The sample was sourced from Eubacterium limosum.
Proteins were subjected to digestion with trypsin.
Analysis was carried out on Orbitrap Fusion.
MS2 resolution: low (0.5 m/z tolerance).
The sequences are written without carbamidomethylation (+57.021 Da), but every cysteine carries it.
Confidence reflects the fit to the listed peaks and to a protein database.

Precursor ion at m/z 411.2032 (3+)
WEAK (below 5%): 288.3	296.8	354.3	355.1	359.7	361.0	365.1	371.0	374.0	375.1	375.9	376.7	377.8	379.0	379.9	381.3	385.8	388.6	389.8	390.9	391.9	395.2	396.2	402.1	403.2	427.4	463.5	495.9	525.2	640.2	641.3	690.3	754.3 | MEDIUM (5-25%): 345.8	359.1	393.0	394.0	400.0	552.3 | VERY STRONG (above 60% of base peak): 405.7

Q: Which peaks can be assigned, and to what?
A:
ion	m/z
y3 +SCK	394.0
y4 +M	525.2
y5 +D	640.2
y6 +N	754.3
y6²⁺	377.8
y9²⁺ +LHV	552.3
b6²⁺	354.3
y5 iso1	641.3

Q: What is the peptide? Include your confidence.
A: KLHVNDMSCK
Chance of being right: 99%